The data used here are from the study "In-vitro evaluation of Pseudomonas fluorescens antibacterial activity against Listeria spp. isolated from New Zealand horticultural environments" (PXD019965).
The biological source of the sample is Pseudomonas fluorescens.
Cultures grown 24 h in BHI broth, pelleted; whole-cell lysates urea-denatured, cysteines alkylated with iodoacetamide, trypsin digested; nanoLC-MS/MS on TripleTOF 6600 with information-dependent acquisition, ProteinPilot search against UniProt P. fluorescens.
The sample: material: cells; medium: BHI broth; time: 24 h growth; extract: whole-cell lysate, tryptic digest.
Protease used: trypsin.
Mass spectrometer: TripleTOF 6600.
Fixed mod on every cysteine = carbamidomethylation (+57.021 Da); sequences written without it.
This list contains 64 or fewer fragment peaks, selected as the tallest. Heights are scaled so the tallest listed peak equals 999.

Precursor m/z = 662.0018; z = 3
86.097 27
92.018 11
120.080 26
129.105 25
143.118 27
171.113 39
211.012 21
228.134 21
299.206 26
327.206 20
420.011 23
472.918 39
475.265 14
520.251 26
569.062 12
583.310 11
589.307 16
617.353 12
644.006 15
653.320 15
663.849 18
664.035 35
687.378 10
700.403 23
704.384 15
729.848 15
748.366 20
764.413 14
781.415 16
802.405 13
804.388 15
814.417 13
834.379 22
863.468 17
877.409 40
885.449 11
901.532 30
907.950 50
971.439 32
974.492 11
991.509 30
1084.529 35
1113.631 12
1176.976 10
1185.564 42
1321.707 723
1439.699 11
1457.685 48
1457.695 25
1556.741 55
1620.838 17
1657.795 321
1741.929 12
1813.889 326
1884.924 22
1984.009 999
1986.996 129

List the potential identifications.
1. VAGVTVSNATLHNMDEVAR, probability 0.99

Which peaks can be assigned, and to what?
mz,ion
834.379,y7
971.439,y8
1084.529,y9
1185.564,y10
1457.685,y13
1556.741,y14
1657.795,y15
1813.889,y17
1884.924,y18
171.113,b2
228.134,b3
327.206,b4
781.415,b9-H2O
143.118,a2
299.206,a4
86.097,imm L/I

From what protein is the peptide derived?
DNA ligase (ligA, C3JXX6), residues 352 to 370.